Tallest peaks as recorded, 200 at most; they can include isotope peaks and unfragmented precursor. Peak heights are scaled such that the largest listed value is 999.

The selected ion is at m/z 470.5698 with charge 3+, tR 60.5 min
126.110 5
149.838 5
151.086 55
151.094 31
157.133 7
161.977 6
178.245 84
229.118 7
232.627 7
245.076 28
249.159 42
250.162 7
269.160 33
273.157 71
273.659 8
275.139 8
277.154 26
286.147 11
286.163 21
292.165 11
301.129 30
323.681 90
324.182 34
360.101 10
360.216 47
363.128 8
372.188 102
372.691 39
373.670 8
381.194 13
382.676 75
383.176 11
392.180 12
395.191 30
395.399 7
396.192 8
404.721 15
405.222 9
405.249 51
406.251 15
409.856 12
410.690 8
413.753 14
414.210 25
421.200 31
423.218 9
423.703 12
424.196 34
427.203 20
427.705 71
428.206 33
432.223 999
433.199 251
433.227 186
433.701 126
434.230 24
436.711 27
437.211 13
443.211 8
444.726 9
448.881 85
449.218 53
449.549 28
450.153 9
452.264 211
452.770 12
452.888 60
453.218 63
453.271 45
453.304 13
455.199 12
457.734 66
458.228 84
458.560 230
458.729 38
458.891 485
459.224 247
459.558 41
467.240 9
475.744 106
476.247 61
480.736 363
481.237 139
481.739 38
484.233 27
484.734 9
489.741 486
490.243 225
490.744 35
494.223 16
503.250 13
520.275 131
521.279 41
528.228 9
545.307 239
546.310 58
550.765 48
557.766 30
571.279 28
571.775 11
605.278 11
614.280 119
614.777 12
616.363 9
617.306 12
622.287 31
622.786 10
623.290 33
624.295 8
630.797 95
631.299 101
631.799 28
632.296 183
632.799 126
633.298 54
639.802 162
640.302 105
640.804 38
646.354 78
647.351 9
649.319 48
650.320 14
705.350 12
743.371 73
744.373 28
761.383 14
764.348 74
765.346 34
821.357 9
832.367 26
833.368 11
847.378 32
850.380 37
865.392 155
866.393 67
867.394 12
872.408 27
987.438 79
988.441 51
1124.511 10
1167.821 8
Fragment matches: internal LD (229.118), internal DE (245.076), internal YL-CO (249.159), internal YL-CO 13C (250.162), y2 (269.160), y4 2+ (273.157), y4 2+ 13C (273.659), b2-NH3 (275.139), internal YL (277.154), b2 (292.165), internal YH (301.129), y5 2+ (323.681), y5 2+ 13C (324.182), internal DED (360.101), y6-H2O 2+ (372.188), y6-H2O 2+ 13C (372.691), b6-H2O 2+ (373.670), y6 2+ (381.194), b6 2+ (382.676), b6 2+ 13C (383.176), internal YLD (392.180), b3 (405.249), b3 13C (406.251), y3-H2O (414.210), b7-H2O 2+ (424.196), y3 (432.223), b7 2+ (433.199), y3 13C (433.227), b7 2+ 13C (433.701), y3 13C2 (434.230), y7-H2O 2+ (436.711), y7-H2O 2+ 13C (437.211), b8-H2O 2+ (480.736), b8-H2O 2+ 13C (481.237), b8-H2O 2+ 13C2 (481.739), b8 2+ (489.741), b8 2+ 13C (490.243), b8 2+ 13C2 (490.744), y8-H2O 2+ (494.223), b4-NH3 (503.250), b4 (520.275), b4 13C (521.279), y4 (545.307), y4 13C (546.310), y9-H2O 2+ (550.765), b10-H2O 2+ (630.797), b10-H2O 2+ 13C (631.299), b10-H2O 2+ 13C2 (631.799), b5-NH3 (632.296), b5-NH3 13C (633.298), b10 2+ (639.802), b10 2+ 13C (640.302), b10 2+ 13C2 (640.804), y5 (646.354), b5 (649.319), b5 13C (650.320), precursor 2+ (705.350), y6-H2O (743.371), y6-H2O 13C (744.373), y6 (761.383), b6 (764.348), b6 13C (765.346), b7-H2O (847.378), b7 (865.392), b7 13C (866.393), b7 13C2 (867.394), y7-H2O (872.408), y8-H2O (987.438), y8-H2O 13C (988.441), b9-NH3 (1124.511)
Peptide call: KYLDEDTIYHL
Posterior probability: 0.99
Chemical formula: C65H96N14O21 | Bonds covered: 9 of 10 | From protein: S-adenosylmethionine synthase isoform type-2 (MAT2A, P31153) | Taxon: Homo sapiens | Observed mass: 1408.688 Da

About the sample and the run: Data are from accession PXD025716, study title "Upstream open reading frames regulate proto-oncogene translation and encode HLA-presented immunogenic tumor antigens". The analysed material came from Homo sapiens. Experimental condition: material: CD34-enriched hematopoietic progenitor cells from mobilized blood; clinical group: benign (no hematological malignancy); extract: HLA class I peptides (W6/32 immunoaffinity); method: nano-LC-MS/MS, Orbitrap Fusion Lumos, CID, positive. A protease was not used on the sample before the peptides were measured. For these spectra the fragmentation method was CID.